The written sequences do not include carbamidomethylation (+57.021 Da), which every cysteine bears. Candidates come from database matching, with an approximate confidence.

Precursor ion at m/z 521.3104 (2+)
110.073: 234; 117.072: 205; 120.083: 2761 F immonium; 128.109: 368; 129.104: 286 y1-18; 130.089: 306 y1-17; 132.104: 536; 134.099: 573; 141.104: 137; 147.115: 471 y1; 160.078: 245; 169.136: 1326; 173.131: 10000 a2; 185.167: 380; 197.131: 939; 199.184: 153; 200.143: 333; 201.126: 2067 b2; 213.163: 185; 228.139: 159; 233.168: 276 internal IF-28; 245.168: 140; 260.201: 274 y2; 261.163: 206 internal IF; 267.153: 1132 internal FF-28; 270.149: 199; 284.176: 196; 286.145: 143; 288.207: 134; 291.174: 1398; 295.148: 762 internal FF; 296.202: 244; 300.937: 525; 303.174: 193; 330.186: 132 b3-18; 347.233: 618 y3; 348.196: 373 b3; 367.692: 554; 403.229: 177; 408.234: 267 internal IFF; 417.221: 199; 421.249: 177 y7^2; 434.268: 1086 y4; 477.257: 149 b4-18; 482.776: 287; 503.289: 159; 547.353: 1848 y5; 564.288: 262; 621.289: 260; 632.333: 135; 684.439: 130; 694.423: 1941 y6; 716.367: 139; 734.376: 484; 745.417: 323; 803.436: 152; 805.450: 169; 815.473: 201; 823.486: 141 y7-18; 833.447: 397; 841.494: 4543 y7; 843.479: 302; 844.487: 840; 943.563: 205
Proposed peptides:
1. SIFFLSSLK (very strong, 99%)
Formula: C51H80N10O13
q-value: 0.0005
Measured neutral mass: 1040.606 Da

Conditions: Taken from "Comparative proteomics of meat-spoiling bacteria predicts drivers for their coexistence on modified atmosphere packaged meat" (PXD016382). Conditions of this sample: material: bacterial cells; medium: meat simulation medium; time: exponential growth phase. Proteins were subjected to digestion with trypsin. The measurements used Q Exactive HF-X as the mass spectrometer and HCD for fragmentation.